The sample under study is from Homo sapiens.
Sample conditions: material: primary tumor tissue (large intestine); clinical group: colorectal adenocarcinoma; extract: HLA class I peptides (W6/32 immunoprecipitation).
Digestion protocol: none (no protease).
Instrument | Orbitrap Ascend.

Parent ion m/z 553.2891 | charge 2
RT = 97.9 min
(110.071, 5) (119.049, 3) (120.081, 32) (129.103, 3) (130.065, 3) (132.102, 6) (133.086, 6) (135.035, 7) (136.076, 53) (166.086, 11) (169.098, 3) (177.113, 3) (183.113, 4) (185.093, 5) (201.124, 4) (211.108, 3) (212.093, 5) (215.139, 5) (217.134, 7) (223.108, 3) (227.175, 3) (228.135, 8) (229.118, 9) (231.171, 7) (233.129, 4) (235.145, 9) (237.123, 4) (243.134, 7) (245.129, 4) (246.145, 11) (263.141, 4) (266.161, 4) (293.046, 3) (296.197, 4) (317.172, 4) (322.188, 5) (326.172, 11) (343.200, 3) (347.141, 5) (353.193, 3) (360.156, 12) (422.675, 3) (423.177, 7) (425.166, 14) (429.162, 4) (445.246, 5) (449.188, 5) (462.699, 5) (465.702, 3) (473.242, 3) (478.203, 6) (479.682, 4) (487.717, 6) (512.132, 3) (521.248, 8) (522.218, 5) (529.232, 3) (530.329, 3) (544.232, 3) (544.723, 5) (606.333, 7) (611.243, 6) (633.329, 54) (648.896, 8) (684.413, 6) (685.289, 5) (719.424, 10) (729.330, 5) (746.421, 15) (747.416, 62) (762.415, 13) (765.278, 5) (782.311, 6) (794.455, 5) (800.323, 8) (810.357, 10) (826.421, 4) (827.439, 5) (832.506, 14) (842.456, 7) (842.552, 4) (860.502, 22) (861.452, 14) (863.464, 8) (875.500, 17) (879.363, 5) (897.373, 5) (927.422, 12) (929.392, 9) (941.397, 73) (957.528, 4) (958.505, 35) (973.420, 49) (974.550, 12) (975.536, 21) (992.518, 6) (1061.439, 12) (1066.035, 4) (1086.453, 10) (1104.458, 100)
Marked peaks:
958.505,y8
120.081,Imm-F
746.421,y6
861.452,y7
360.156,b3
166.086,y1
217.134,a2
445.246,a4
322.188,y2
317.172,y5++
245.129,b2
473.242,b4
First choice: FPDLPVDRF
Conf.: 99%
Mods: none | Molecular formula: C53H76N12O14 | Monoisotopic mass: 1104.5604 Da | Precursor error: +2.9 ppm | Matched intensity: 14% | Bonds covered: 6 of 8 | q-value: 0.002 | Protein match: Zinc finger protein 469 (ZNF469, Q96JG9) | Position in protein: 1456-1464 | Neutral mass: 1104.564 Da